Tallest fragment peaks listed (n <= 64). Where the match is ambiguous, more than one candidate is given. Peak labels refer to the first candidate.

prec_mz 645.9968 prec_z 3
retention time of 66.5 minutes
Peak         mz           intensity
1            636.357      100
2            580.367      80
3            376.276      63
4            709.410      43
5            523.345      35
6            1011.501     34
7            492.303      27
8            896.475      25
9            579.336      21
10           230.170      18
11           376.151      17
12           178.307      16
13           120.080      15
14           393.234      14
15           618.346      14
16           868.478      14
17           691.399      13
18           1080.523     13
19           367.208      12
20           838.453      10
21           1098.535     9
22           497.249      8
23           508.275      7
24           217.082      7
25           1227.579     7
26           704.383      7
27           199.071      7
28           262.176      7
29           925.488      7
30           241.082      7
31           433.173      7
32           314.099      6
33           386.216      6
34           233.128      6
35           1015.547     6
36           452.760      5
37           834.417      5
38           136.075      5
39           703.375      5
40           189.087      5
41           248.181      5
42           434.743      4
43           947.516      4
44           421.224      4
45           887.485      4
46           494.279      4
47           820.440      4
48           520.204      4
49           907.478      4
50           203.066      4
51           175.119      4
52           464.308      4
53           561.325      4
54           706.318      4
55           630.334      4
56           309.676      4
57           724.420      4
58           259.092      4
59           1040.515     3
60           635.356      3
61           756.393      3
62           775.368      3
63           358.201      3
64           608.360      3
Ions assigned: [(120.08, "Imm-F"), (136.08, "Imm-Y"), (189.09, "int SE-CO"), (199.07, "int SE-H2O"), (203.07, "int DS"), (217.08, "int SE"), (230.17, "tag ion"), (241.08, "int EE-H2O"), (259.09, "int EE"), (262.18, "y2++"), (376.15, "int PYD"), (376.28, "y1"), (393.23, "b1"), (433.17, "int GPYD"), (464.31, "a2"), (492.30, "b2"), (523.35, "y2"), (561.33, "b3-H2O"), (579.34, "b3"), (580.37, "y3"), (608.36, "a4"), (618.35, "b4-H2O"), (636.36, "b4"), (691.40, "y4-H2O"), (709.41, "y4"), (820.44, "y5-H2O"), (838.45, "y5"), (868.48, "a6"), (896.48, "b6"), (907.48, "y6-H2O"), (925.49, "y6"), (1011.50, "b7"), (1040.52, "y7"), (1080.52, "b8-H2O"), (1098.54, "b8"), (1227.58, "b9")]
Possible sequences:
* (tmt)-YVSGPYDSEEGFK(tmt) | secure
Formula: C83[13C]8H132N16[15N]2O28
Theoretical neutral mass: 1934.9668 Da
Precursor mass error: +0.9 ppm
Explained intensity: 81%
Cleavages seen: 11 of 12
Precursor neutral mass: 1934.969 Da
Stretches of unproven order: P5-Y6

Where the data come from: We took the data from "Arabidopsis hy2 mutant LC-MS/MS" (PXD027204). This one is from Arabidopsis thaliana. Sample details: strain: Col-4; material: seedlings; genotype: wild type; medium: half-strength Murashige and Skoog, 1% sucrose, agar; fraction: 5. The peptides result from digestion with trypsin. Data were collected with HCD fragmentation on Orbitrap Fusion Lumos.